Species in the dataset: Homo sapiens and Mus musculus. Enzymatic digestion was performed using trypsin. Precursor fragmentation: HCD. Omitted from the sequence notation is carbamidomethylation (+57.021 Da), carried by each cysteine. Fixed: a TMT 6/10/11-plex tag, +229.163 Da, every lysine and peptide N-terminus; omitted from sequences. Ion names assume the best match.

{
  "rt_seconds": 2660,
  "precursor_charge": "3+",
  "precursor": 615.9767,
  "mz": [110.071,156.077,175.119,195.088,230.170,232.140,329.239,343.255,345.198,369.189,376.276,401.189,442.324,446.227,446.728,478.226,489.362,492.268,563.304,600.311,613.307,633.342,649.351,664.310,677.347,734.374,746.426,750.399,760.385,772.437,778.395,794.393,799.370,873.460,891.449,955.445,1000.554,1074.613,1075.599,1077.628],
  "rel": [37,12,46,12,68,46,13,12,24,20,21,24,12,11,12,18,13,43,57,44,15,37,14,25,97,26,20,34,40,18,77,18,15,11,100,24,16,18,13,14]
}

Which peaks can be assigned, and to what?
m/z 175.119: y1+ +R
m/z 664.310: y6+
m/z 401.189: y7++ +H
m/z 955.445: y9+ +PG
m/z 478.226: y9++
m/z 345.198: b1+ +D
m/z 492.268: b2+ +F
m/z 563.304: b3+ +A
m/z 677.347: b4+ +N
m/z 778.395: b5+ +T
m/z 600.311: y6-CH4SO+
m/z 369.189: y7-CH4SO++
m/z 794.393: y8-CH4SO+
m/z 891.449: y9-CH4SO+
m/z 446.227: y9-CH4SO++
m/z 760.385: b5-H2O+
m/z 649.351: a4+
m/z 750.399: a5+
m/z 195.088: GH internal
m/z 110.071: immonium H
m/z 230.170: intact tag
m/z 446.728: y9-CH4SO++ iso1

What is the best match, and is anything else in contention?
{"DFANTIPGHGGIM[Oxidation]DR": "near certain"}